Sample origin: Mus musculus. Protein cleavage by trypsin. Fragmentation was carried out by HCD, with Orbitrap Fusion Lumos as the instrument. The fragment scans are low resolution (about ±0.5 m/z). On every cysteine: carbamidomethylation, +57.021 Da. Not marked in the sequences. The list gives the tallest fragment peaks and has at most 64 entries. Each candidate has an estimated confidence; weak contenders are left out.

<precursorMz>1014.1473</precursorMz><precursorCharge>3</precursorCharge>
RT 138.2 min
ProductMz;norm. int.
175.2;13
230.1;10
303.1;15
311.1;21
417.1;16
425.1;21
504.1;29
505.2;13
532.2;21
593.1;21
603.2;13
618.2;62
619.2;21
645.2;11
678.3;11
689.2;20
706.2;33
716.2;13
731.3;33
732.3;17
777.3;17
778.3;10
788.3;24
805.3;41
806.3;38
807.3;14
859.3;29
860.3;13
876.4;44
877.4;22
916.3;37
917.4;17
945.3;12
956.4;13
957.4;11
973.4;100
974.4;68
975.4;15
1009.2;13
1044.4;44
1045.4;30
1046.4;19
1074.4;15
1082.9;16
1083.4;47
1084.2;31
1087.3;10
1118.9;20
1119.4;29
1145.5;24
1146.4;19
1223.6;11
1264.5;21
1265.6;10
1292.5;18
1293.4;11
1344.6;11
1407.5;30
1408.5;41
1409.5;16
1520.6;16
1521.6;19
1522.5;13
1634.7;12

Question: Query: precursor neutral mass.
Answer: 3039.420 Da, where the mass equals 3 times (m/z − 1.00728).

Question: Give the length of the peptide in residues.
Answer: Peptide length = 28 residues.

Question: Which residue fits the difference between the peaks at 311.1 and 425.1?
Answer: A residue mass of 114.0, that of asparagine (N), matches the observed gap of 114.0.

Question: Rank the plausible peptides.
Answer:
  YM[Oxidation]NPAIVAPDGFDIIDM[Oxidation]TAGGQINSNQR (prob. 0.99)

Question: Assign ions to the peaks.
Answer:
mz,ion
303.1,y2
311.1,b2
417.1,y3
425.1,b3
504.1,y4
505.2,y4 13C
593.1,b5
618.2,y5
619.2,y5 13C
678.3,a6
689.2,b6-17
706.2,b6
731.3,y6
732.3,y6 13C
777.3,a7
788.3,b7-17
805.3,b7
859.3,y7
860.3,y7 13C
876.4,b8
877.4,b8 13C
916.3,y8
917.4,y8 13C
956.4,b9-17 or y9-17
973.4,y9 or b9
1044.4,y10
1045.4,y10 13C
1083.4,y20^2+
1118.9,y21^2+
1145.5,y11 or b11
1264.5,a12
1292.5,y12 or b12
1407.5,y13 or b13
1520.6,y14 or b14

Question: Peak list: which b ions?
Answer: b2, b3, b5, b6, b7 and b8.